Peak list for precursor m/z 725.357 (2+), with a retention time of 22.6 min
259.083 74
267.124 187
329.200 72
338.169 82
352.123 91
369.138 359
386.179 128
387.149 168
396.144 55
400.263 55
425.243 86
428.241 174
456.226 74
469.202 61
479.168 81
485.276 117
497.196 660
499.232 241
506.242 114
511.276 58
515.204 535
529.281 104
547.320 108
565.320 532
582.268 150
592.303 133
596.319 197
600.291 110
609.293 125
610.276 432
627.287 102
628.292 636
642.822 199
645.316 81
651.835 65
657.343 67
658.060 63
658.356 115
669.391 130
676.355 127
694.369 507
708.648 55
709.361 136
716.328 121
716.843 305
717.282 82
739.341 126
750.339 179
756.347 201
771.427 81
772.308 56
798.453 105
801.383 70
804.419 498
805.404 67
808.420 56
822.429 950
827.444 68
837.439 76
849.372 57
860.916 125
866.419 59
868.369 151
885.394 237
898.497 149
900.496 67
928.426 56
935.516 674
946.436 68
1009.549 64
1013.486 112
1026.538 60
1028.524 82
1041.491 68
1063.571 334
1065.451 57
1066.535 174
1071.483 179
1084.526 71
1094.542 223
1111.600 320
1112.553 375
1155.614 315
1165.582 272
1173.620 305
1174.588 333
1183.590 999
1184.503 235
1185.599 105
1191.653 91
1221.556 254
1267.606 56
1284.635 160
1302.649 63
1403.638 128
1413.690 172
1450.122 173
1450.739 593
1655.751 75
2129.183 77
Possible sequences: {"EEQQIQEKVATF": "99%"}
PTMs: none; Matched intensity: 56%; Protein match: Serine/arginine repetitive matrix protein 2 (SRRM2, Q9UQ35); Species: Homo sapiens; Measured neutral mass: 1448.699 Da; Order not shown by the fragments: none
Fragment annotation: 338.169: y3, 694.369: y6, 822.429: y7, 935.516: y8, 1063.571: y9, 596.319: y10 2+, 387.149: b3, 515.204: b4, 628.292: b5, 756.347: b6, 885.394: b7, 1013.486: b8, 1112.553: b9, 1183.590: b10, 592.303: b10 2+, 1284.635: b11, 642.822: b11 2+, 547.320: y5-H2O, 676.355: y6-H2O, 804.419: y7-H2O, 805.404: y7-NH3, 1173.620: y10-H2O, 1302.649: y11-H2O, 651.835: y11-H2O 2+, 369.138: b3-H2O, 497.196: b4-H2O, 610.276: b5-H2O, 868.369: b7-NH3, 1094.542: b9-H2O, 1165.582: b10-H2O, 1267.606: b11-NH3, 600.291: a5, 716.843: precursor-NH3 2+, 428.241: internal-EKVA, 485.276: internal-QEKV

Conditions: Sample: Homo sapiens. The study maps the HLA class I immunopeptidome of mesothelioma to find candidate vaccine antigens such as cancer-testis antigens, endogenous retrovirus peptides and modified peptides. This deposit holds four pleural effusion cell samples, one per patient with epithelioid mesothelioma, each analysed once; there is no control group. Conditions of this sample: material: pleural effusion cells; clinical group: epithelioid malignant pleural mesothelioma; extract: HLA class I peptides (W6/32 immunoprecipitation). Keep in mind that nobody digested this sample with a protease before measuring it. Recorded on Bruker Daltonics timsTOF series.